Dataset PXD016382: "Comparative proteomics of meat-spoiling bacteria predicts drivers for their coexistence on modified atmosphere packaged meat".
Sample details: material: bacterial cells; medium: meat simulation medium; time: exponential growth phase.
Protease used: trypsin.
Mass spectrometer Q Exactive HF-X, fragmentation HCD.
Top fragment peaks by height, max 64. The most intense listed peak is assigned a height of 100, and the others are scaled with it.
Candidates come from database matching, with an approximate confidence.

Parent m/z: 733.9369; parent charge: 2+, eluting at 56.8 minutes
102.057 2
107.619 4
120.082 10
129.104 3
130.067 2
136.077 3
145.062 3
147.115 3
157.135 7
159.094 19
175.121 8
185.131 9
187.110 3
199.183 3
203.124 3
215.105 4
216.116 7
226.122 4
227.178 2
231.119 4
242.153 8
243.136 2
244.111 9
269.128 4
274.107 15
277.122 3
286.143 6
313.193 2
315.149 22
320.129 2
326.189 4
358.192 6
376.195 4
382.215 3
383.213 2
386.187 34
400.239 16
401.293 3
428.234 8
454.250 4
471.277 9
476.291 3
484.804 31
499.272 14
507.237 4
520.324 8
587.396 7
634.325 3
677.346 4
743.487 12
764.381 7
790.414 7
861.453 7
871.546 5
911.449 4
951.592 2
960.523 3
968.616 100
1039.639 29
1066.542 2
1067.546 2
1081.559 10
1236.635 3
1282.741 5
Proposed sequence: IAGWAPQGVSVLIR (prob. 99%)
Modifications: none
Chemical formula: C68H111N19O17
Calculated mass: 1465.8405 Da
Precursor error: +12.7 ppm
Intensity explained: 49%
Backbone bonds with an ion: 9 of 13
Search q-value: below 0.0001
Neutral mass: 1465.859 Da
Order not shown by the fragments: I1-A2, G8-V9, S10-V11
Marked peaks: a2 157.135, immonium W 159.094, y1 175.121, b2 185.131, b3 242.153, AGW internal 315.149, PQGV internal 382.215, AGWA internal 386.187, a4 400.239, y3 401.293, b4 428.234, a5 471.277, y9-NH3(2+) 476.291, y9(2+) 484.804, b5 499.272, y10(2+) 520.324, y5 587.396, y7 743.487, b8-NH3 764.381, y8 871.546, y10 1039.639, y12 1282.741
Probably co-isolated: VMFEVAGVSEATAR/2 at m/z 733.88, with b2 231.119, b4 507.237, y6 634.325, y8 790.414, y9 861.453, y10 960.523, y12 1236.635